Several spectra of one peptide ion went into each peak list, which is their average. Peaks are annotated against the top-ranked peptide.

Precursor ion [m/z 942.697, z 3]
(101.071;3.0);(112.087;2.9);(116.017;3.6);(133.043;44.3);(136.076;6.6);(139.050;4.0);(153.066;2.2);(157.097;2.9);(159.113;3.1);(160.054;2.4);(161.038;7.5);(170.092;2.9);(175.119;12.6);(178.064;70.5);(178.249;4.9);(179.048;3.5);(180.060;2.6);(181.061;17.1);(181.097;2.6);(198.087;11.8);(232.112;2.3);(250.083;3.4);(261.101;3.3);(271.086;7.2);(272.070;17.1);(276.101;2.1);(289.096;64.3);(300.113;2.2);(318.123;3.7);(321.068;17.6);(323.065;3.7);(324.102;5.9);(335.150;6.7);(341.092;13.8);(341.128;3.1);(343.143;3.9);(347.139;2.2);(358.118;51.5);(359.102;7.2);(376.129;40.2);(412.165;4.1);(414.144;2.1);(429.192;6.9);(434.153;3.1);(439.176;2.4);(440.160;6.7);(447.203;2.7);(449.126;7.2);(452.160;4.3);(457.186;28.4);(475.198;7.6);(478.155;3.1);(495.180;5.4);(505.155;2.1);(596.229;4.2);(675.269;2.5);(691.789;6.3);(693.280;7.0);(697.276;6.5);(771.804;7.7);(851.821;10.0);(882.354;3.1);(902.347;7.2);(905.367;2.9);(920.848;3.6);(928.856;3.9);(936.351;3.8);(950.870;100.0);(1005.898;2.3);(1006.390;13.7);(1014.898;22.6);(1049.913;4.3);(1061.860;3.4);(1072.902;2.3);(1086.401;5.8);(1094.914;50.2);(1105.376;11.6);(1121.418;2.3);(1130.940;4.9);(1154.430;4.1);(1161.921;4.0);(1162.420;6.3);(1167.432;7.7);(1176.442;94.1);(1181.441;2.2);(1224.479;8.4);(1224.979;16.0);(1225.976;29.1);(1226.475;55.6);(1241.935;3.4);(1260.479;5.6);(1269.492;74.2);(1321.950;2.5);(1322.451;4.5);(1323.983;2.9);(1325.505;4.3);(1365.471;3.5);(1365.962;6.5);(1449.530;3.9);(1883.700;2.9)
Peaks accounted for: 101.071 Imm-Q, 112.087 Imm-R-NH3, 133.043 a(1), 136.076 Imm-Y, 175.119 y(1), 261.101 a(2), 271.086 b(2)-H2O, 272.070 b(2)-NH3, 289.096 b(2), 318.123 y(2)-NH3, 321.068 internal C[Carbamidomethyl]C[Carbamidomethyl], 324.102 internal YC[Carbamidomethyl], 335.150 y(2), 358.118 b(3)-H2O, 359.102 b(3)-NH3, 376.129 b(3), 447.203 a(4), 452.160 internal YC[Carbamidomethyl]Q, 457.186 b(4)-H2O, 475.198 b(4), 478.155 y(3)-NH3, 495.180 y(3), 596.229 y(4), 675.269 internal PTC[Carbamidomethyl]C[Carbamidomethyl]R, 691.789 y(11)^2, 697.276 y(5), 771.804 y(12)^2, 851.821 y(13)^2, 882.354 y(7), 902.347 y(14)^2, 950.870 y(15)^2, 1005.898 y(16)-H2O^2, 1014.898 y(16)^2, 1086.401 y(17)-NH3^2, 1094.914 y(17)^2, 1167.432 y(18)-H2O^2, 1176.442 y(18)^2, 1225.976 y(19)^2, 1226.475 y(10), 1269.492 y(20)^2, 1883.700 y(15)-NH3
Likeliest peptide: C[Carbamidomethyl]QSVYC[Carbamidomethyl]QPTC[Carbamidomethyl]C[Carbamidomethyl]RPSC[Carbamidomethyl]GQTTC[Carbamidomethyl]C[Carbamidomethyl]R
Confidence: very high, 99%
Formula: C106H172N38O39S7 | Calculated monoisotopic mass: 2825.0689 Da | Explained intensity: 70% | Bonds covered: 17 of 21 | From protein: Keratin-associated protein 4-2 (KRTAP4-2, Q9BYR5) | Location: 91-112 | Residues the ladder does not order: C1-Q2, P13-C15, G16-Q17

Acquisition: Organism of origin: Homo sapiens. Acquired with HCD fragmentation.